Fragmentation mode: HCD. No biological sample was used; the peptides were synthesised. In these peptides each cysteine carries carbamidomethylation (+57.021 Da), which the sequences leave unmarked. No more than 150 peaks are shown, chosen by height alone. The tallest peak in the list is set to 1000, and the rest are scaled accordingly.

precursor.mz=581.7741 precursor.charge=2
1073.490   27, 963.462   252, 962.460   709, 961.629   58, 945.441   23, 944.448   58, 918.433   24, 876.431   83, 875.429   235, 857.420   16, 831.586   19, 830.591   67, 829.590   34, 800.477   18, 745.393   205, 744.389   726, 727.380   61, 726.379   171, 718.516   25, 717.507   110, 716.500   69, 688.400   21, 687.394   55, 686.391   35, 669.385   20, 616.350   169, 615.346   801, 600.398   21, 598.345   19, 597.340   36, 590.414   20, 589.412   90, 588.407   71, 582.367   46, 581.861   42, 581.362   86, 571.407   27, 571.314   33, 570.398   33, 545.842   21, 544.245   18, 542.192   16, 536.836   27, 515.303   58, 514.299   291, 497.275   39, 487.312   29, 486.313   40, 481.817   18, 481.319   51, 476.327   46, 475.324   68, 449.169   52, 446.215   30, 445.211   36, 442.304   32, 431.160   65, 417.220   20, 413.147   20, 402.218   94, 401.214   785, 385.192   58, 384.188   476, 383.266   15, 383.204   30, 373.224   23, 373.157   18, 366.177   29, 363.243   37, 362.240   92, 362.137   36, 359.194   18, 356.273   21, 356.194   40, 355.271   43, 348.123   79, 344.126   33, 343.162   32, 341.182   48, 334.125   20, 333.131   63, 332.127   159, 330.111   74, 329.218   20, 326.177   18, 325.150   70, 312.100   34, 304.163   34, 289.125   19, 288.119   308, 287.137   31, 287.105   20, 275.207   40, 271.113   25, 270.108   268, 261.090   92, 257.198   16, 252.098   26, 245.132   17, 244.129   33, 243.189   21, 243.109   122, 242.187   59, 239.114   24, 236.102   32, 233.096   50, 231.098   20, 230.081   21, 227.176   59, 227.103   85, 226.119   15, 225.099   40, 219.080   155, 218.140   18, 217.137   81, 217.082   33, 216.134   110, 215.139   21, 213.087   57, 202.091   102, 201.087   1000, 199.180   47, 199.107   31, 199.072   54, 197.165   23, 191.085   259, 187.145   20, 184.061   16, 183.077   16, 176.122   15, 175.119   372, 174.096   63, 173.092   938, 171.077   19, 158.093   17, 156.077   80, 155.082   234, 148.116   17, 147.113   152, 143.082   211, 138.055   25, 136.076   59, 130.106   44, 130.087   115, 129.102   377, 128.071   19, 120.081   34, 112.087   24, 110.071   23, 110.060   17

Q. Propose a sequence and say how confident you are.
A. AESMETLPER
Probability correct: 99%

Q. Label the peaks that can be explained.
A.
175.12 → y(1)
304.16 → y(2)
401.21 → y(3)
514.30 → y(4)
615.35 → y(5)
744.39 → y(6)
875.43 → y(7)
962.46 → y(8)
201.09 → b(2)
288.12 → b(3)
158.09 → y(1)-17
287.14 → y(2)-17
383.20 → y(3)-18
384.19 → y(3)-17
497.28 → y(4)-17
597.34 → y(5)-18
726.38 → y(6)-18
857.42 → y(7)-18
944.45 → y(8)-18
1073.49 → y(9)-18
183.08 → b(2)-18
270.11 → b(3)-18
173.09 → a(2)
187.15 → int TL-28
191.09 → int SM-28
199.07 → int ES-18
199.11 → int PE-28
213.09 → int ET-18
215.14 → int TL
217.08 → int ES
219.08 → int SM
227.10 → int PE
231.10 → int ET
233.10 → int ME-28
261.09 → int ME
330.11 → int ESM-18
344.13 → int MET-18
348.12 → int ESM
362.14 → int MET
449.17 → int SMET
112.09 → imm(R-17)
174.10 → a(2) 13C
176.12 → y(1) 13C
202.09 → b(2) 13C
271.11 → b(3)-18 13C
289.13 → b(3) 13C
385.19 → y(3)-17 13C
402.22 → y(3) 13C
515.30 → y(4) 13C
598.35 → y(5)-18 13C
616.35 → y(5) 13C
727.38 → y(6)-18 13C
745.39 → y(6) 13C
876.43 → y(7) 13C
963.46 → y(8) 13C

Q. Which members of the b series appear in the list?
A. b2 and b3.